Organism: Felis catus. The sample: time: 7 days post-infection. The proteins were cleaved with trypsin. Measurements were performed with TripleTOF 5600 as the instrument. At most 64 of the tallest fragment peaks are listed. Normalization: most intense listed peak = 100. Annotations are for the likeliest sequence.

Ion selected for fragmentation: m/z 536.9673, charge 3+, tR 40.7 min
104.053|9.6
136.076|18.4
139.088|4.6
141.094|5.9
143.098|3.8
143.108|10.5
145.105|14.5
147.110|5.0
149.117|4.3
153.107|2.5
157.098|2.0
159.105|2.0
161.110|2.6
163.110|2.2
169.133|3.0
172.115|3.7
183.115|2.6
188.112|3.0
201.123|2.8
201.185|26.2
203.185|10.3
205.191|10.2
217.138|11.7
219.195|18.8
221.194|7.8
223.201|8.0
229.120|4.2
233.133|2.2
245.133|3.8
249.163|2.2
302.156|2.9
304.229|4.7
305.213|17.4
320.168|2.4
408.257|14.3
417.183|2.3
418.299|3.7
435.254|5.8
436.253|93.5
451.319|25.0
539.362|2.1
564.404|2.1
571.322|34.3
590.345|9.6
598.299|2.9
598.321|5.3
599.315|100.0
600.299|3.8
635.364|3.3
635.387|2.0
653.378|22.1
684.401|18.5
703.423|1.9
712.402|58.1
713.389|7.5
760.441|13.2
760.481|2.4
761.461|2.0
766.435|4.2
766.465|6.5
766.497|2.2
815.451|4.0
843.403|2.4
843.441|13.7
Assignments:
y1+ +K[+304.2054]	451.319
y3+ +DS	653.378
y4+ +L	766.465
b1+ +[+304.2054]-M	436.253
b2+ +Y	599.315
b3+ +L	712.402
b4+ +M	843.441
y3-H2O+	635.364
a1+	408.257
a2+	571.322
a3+	684.401
a4+	815.451
internal LD-CO	201.123
internal LM-CO	217.138
internal LD	229.120
internal LM	245.133
Imm-M	104.053
Imm-Y	136.076
tag ion	305.213
Suggested sequence: [+304.2054]-MYLMLDSK[+304.2054]
Conf.: 0.99
Alternatives: n/a
Mods: an iTRAQ 8-plex tag on the N-terminus and an iTRAQ 8-plex tag on K8 | Chemical formula: C58[13C]14H121N15[15N]2O19S2 | Explained intensity: 65% | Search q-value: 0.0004 | From protein: Signal transducer and activator of transcription (STAT1, A0ABI7ZKF4) | Location: 337-344 | Species: Felis catus